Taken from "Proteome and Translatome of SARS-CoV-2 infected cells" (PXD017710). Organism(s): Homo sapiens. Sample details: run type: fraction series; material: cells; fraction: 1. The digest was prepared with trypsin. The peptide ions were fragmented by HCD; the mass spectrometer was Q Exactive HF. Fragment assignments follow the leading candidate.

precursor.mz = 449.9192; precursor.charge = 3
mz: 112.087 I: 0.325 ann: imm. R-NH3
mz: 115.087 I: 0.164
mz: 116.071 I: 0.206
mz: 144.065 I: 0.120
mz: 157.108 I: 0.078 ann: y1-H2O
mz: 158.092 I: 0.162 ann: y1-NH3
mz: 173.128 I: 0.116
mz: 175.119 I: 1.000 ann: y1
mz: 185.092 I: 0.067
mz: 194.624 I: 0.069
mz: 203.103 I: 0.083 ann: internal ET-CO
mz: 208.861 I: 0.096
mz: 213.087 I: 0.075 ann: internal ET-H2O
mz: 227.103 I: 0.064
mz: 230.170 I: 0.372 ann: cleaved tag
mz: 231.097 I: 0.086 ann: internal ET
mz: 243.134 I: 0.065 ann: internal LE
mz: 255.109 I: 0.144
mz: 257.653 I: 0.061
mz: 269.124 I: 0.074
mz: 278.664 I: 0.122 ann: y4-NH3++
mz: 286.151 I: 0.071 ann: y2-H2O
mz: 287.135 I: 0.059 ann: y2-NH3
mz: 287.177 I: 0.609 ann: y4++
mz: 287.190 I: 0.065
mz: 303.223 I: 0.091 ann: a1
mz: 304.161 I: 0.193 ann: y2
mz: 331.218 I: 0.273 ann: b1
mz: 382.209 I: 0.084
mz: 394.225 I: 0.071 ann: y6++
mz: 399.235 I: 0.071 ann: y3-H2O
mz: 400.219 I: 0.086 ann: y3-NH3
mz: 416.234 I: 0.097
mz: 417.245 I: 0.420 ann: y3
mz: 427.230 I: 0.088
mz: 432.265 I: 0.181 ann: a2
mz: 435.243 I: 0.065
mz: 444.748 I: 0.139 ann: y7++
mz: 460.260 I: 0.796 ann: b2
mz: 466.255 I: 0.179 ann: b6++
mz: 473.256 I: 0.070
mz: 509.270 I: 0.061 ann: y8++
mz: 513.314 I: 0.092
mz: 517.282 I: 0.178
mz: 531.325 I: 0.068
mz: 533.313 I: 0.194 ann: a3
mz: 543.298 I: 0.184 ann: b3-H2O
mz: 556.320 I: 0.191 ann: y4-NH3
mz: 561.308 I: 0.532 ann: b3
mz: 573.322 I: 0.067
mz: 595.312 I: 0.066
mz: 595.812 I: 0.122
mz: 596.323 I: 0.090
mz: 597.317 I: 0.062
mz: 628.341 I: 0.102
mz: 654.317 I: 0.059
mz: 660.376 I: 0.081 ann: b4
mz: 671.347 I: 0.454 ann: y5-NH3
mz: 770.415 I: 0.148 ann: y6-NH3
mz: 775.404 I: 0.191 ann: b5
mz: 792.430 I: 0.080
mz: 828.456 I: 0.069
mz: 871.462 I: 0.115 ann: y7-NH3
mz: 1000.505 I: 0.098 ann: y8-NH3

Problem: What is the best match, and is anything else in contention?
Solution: (tmt)-TETVDRLER - secure, 99%